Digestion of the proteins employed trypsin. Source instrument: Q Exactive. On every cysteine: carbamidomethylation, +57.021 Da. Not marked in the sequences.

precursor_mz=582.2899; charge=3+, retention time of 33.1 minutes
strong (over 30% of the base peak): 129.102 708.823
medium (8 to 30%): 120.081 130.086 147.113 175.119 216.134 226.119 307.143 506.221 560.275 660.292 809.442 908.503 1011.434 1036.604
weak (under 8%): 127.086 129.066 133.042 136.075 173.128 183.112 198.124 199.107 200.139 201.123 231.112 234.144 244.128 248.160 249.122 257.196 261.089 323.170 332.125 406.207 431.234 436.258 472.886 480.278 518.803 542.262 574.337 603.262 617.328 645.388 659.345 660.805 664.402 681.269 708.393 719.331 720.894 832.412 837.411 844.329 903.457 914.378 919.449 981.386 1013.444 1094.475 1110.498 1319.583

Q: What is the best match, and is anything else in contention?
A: ISKPPQLHYCDVCK
ID confidence: secure

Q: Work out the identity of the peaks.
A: y1 (147.113); y2 (307.143); y3 (406.207); y5 (681.269); y6 (844.329); y7 (981.386); y8 (1094.475); y10 (1319.583); y10 2+ (660.292); y11 2+ (708.823); y11 3+ (472.886); b2 (201.123); y1-H2O (129.102); y1-NH3 (130.086); y9-NH3 2+ (603.262); b2-H2O (183.112); a2 (173.128); int(PPQ) (323.170); immonium C(cam) (133.042); immonium Y (136.075)
Probably mixed in: KKVTLDSFVK [z=2] - b2 (257.196); y4 (480.278); y6 (708.393); y7 (809.442); y8 (908.503); y9 (1036.604)